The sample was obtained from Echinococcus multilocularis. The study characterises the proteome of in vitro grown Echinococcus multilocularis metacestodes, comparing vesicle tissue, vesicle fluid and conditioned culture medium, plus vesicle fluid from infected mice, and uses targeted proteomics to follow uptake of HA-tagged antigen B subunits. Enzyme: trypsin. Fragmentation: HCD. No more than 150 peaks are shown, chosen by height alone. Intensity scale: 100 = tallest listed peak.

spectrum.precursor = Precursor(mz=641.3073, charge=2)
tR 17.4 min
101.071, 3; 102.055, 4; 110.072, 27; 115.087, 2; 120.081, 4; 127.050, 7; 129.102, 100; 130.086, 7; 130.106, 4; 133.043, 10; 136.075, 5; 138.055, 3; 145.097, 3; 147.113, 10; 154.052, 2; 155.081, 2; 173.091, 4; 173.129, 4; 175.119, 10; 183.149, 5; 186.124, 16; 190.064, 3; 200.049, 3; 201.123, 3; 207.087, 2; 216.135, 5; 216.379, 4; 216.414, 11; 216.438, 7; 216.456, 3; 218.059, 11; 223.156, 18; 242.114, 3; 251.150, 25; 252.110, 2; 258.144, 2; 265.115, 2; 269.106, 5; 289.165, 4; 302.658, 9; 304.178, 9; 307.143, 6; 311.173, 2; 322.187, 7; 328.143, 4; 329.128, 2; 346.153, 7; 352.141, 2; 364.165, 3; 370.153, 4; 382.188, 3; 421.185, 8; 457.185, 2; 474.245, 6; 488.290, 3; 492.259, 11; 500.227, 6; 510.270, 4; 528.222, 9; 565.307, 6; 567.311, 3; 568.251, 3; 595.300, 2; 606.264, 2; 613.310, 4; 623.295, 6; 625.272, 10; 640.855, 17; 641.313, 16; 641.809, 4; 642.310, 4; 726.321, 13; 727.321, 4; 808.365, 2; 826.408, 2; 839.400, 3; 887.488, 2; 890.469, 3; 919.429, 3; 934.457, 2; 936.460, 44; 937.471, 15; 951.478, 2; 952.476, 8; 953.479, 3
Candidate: C(cam)GKPITGFGGC(cam)K
Probability: 99%
Mods: carbamidomethylation on C1 and carbamidomethylation on C11
Chemical formula: C54H88N16O16S2
Monoisotopic mass: 1280.6006 Da
Explained intensity: 44%
Bonds covered: 10 of 11
Source protein: Four and A half lim domains (A0A068Y1Z9)
Protein positions: 499-510
Organism: Echinococcus multilocularis
Precursor neutral mass: 1280.600 Da
Matched peaks:
147.113 → y1
307.143 → y2
364.165 → y3
421.185 → y4
568.251 → y5
625.272 → y6
726.321 → y7
839.400 → y8
936.460 → y9
218.059 → b2
346.153 → b3
129.102 → y1-H2O
130.086 → y1-NH3
919.429 → y9-NH3
200.049 → b2-H2O
328.143 → b3-H2O
329.128 → b3-NH3
133.043 → a1
190.064 → a2
120.081 → immonium F
130.106 → y1-H2O isotope
727.321 → y7 isotope
937.471 → y9 isotope